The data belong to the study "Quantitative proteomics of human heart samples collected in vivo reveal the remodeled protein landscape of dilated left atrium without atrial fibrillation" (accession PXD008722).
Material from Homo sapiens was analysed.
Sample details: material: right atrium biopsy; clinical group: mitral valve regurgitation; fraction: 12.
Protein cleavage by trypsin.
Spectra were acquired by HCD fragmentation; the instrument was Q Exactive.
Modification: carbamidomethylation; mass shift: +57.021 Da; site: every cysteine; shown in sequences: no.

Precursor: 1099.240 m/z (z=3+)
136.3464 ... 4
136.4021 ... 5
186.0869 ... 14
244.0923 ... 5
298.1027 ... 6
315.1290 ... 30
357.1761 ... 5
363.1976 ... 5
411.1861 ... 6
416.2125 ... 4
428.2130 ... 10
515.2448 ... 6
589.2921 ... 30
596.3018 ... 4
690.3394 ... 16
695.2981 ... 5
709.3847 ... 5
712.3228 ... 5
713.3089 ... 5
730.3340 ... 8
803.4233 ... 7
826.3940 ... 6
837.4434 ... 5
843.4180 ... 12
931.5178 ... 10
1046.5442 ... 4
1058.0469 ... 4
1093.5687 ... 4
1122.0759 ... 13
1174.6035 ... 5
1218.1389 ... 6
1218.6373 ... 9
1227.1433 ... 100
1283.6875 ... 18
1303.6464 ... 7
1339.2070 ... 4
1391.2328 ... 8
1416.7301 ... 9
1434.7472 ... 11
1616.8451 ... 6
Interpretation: ANELSSQLPLGAQELQSILEQDKLTPESTR
Confidence: 99%
PTMs: none | Theoretical neutral mass: 3294.6943 Da | Matched intensity: 94% | Bond coverage: 19 of 29 | Taxon: Homo sapiens | Order taken from the database: A1-N2, S6-Q7, P9-L10, Q13-Q16, S17-I18, P26-E27, S28-R30
Peaks accounted for:
136.3464 ... 4 none
136.4021 ... 5 none
186.0869 ... 14 b_2
244.0923 ... 5 int(NE)
298.1027 ... 6 b_3-NH3
315.1290 ... 30 b_3
357.1761 ... 5 int(NEL)
363.1976 ... 5 y_3
411.1861 ... 6 b_4-NH3
416.2125 ... 4 int(LSSQ)
428.2130 ... 10 b_4
515.2448 ... 6 b_5
589.2921 ... 30 y_5
596.3018 ... 4 int(PLGAQE)
690.3394 ... 16 y_6
695.2981 ... 5 none
709.3847 ... 5 none
712.3228 ... 5 b_7-H2O
713.3089 ... 5 b_7-NH3
730.3340 ... 8 b_7
803.4233 ... 7 y_7
826.3940 ... 6 b_8-NH3
837.4434 ... 5 none
843.4180 ... 12 b_8
931.5178 ... 10 y_8
1046.5442 ... 4 y_9
1058.0469 ... 4 y_18^2
1093.5687 ... 4 y_19^2
1122.0759 ... 13 y_20^2
1174.6035 ... 5 y_10
1218.1389 ... 6 y_22-H2O^2
1218.6373 ... 9 y_22-NH3^2
1227.1433 ... 100 y_22^2
1283.6875 ... 18 y_23^2
1303.6464 ... 7 y_11
1339.2070 ... 4 y_24-NH3^2
1391.2328 ... 8 y_25^2
1416.7301 ... 9 y_12
1434.7472 ... 11 y_26^2
1616.8451 ... 6 y_14